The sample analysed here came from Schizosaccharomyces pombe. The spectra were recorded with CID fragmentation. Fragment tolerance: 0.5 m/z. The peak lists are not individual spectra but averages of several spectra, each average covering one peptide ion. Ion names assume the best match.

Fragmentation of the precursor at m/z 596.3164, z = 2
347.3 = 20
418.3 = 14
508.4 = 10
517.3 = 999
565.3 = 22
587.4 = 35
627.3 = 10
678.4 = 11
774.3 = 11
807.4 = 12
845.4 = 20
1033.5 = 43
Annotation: 347.3 y3+, 418.3 y4+, 517.3 y9++, 565.3 y5+, 587.4 prec-H2O++, 627.3 b6+, 678.4 y6+, 774.3 b7+, 807.4 y7+, 845.4 b8+, 1033.5 y9+
Candidates:
  SAPEELFASLK (prob. 99%)
Calculated monoisotopic mass: 1190.6183 Da
Explained intensity: 99%
Backbone bonds with an ion: 6 of 10
Stretches of unproven order: S1-A2, P3-E4, S9-K11